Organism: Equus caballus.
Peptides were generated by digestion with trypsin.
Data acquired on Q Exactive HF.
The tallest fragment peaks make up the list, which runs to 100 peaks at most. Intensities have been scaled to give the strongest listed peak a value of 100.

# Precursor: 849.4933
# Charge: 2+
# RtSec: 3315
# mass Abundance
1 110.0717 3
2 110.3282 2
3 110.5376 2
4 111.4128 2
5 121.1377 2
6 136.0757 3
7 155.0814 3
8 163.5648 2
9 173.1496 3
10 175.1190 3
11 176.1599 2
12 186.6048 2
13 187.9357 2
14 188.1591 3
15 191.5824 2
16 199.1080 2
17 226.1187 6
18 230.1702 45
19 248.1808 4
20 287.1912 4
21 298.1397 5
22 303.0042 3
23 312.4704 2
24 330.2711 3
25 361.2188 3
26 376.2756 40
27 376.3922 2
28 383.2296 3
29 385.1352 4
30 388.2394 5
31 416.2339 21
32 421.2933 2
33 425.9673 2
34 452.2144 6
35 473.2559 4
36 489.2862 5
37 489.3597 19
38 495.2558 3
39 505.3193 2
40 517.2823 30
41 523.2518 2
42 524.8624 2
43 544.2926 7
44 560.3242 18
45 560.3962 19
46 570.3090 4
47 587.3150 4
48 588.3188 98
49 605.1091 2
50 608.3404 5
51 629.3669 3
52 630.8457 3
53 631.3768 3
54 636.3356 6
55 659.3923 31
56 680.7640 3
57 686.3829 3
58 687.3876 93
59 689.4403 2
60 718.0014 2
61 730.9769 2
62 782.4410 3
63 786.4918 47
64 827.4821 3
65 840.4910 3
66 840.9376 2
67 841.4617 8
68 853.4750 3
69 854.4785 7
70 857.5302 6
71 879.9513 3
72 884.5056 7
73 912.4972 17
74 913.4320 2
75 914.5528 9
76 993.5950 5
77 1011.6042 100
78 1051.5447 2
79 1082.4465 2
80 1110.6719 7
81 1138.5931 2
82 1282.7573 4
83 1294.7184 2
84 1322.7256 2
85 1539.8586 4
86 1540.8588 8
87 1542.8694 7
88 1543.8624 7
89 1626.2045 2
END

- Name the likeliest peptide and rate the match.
    [TMT6plex]-GETAVPGAPEALK[TMT6plex]: secure, 99%

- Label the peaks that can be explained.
  155.0814	int. PG
226.1187	int. PGA
230.1702	intact tag
287.1912	b1
298.1397	int. APE
376.2756	y1
388.2394	a2
416.2339	b2
452.2144	int. PGAPE
489.2862	a3
489.3597	y2
517.2823	b3
523.2518	int. PGAPEA
560.3242	a4
560.3962	y3
570.3090	b4-H2O
588.3188	b4
659.3923	a5
687.3876	b5
689.4403	y4
786.4918	y5
840.4910	p-H2O^2+
841.4617	b7
857.5302	y6
884.5056	a8
912.4972	b8
914.5528	y7
993.5950	y8-H2O
1011.6042	y8
1110.6719	y9
1138.5931	b10
1282.7573	y11
1294.7184	a12
1322.7256	b12

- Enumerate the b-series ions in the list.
  b1, b2, b3, b4, b5, b7, b8, b10 and b12.

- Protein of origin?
  Glycerol-3-phosphate phosphatase (PGP, F6ZBD7), residues 42 to 54.